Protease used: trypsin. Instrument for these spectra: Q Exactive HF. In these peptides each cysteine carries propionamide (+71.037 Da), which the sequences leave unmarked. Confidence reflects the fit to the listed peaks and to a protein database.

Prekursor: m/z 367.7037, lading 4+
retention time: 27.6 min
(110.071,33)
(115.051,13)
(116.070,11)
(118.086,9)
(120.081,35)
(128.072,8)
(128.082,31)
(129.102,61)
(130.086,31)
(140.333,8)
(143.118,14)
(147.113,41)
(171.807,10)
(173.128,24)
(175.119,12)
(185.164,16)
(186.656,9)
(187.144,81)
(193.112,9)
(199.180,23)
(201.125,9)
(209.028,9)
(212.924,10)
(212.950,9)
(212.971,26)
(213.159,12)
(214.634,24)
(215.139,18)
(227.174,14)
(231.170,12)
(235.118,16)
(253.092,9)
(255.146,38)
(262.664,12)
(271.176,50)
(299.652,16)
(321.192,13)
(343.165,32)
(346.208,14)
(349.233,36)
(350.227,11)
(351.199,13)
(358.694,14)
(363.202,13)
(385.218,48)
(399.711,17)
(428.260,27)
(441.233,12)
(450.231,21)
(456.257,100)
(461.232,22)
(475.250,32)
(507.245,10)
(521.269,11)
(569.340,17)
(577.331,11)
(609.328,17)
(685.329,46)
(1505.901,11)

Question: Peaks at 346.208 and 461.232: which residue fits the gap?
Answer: Here the gap is 115.024, a match for aspartate (D) with its residue mass of 115.027.

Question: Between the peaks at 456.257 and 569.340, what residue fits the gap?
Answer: The residue matching the gap of 113.083 is leucine or isoleucine (L/I), residue mass 113.084.

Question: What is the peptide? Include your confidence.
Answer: LRDALTLSHDAQK (99%)

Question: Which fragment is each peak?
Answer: b4 (456.26), y1-H2O (129.10), b3 (385.22), y6 (685.33), y1 (147.11), H immonium (110.07), y6^2 (343.17), y1-NH3 (130.09), a4 (428.26), y4 (461.23), y8^2 (450.23), b5 (569.34), y7^2 (399.71), y5^2 (299.65), y3 (346.21), precursor-H2O^4 (363.20), b12^3 (441.23), b3^2 (193.11)

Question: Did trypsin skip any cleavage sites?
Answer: Missed cleavages: 1; C-terminal to R2.